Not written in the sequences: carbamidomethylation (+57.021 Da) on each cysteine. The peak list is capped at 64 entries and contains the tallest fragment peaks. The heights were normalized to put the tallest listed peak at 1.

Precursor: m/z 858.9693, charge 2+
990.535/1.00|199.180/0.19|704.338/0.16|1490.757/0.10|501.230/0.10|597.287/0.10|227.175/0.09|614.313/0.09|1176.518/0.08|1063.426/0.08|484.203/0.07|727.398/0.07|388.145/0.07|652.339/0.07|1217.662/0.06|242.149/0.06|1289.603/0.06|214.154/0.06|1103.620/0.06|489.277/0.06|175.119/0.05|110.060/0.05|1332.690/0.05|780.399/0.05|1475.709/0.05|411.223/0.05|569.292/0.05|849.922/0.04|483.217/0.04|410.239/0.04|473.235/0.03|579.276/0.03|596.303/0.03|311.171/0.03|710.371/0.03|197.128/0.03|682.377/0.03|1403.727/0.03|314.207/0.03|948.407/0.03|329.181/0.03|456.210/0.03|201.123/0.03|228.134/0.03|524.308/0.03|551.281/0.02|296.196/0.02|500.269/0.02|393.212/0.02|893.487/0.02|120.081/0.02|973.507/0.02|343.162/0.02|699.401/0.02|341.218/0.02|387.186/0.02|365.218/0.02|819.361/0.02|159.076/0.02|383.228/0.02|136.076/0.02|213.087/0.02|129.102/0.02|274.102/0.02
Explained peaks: 175.119 y1 | 489.277 y5 | 652.339 y6 | 780.399 y7 | 893.487 y8 | 990.535 y9 | 1103.620 y10 | 1217.662 y11 | 1332.690 y12 | 1403.727 y13 | 1490.757 y14 | 227.175 b2 | 314.207 b3 | 500.269 b5 | 614.313 b6 | 727.398 b7 | 973.507 y9-NH3 | 296.196 b3-H2O | 596.303 b6-H2O | 597.287 b6-NH3 | 710.371 b7-NH3 | 199.180 a2 | 699.401 a7 | 159.076 internal SA | 201.123 internal IS | 214.154 internal IQ-CO | 228.134 internal NI | 242.149 internal IQ | 274.102 internal SAD | 343.162 internal DNI | 387.186 internal ISAD | 388.145 internal SADN | 136.076 Y immonium
Ranking:
- LISADNIPIQYGGLSR [99%]
PTMs: none; Elemental formula: C76H125N21O24; Theoretical neutral mass: 1715.9206 Da; Precursor error: +2.0 ppm; Share of listed intensity explained: 66%; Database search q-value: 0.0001; Protein's organism: Marchantia polymorpha; Neutral mass: 1715.924 Da

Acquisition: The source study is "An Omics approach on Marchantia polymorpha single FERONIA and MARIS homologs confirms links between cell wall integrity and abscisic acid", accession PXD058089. The sample was taken from Marchantia polymorpha. Digestion protease: trypsin. Measured on Q Exactive Plus (HCD).